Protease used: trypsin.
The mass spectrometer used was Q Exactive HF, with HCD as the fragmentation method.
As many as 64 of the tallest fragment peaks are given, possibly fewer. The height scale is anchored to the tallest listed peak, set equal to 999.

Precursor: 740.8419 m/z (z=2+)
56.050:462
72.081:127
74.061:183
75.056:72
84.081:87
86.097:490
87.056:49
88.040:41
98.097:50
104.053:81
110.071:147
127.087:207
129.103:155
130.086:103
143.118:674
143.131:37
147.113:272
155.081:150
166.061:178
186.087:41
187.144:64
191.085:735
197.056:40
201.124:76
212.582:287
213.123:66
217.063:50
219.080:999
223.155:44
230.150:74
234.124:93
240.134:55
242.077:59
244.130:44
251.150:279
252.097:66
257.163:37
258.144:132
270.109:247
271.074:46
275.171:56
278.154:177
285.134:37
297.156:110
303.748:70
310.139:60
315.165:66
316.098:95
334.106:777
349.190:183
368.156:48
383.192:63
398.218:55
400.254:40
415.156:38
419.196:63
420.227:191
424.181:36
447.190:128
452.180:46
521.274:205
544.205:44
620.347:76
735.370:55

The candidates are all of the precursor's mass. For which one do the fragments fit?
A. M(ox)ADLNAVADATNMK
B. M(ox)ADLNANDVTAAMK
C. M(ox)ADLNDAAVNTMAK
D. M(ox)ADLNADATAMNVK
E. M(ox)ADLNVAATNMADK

The peptide is M(ox)ADLNANDVTAAMK (B). Count the b and y ions that match: 5 for A, 10 for B, 5 for C, 4 for D and 4 for E.

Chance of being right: 0.99
Ions assigned:
imm(V) 72.08
imm(T) 74.06
imm(K-NH3) 84.08
imm(L/I) 86.10
imm(N) 87.06
imm(D) 88.04
imm(M) 104.05
y1-H2O 129.10
y1-NH3 130.09
y1 147.11
b2-CH4SO 155.08
internal-NA 186.09
a2 191.09
internal-VT 201.12
b2 219.08
internal-TAA 244.13
b3-CH4SO 270.11
y2 278.15
b3-H2O 316.10
b3 334.11
y3 349.19
b4-CH4SO 383.19
internal-NAND 415.16
a4 419.20
y4 420.23
b4 447.19
y5 521.27
b5-NH3 544.21
y6 620.35
y7 735.37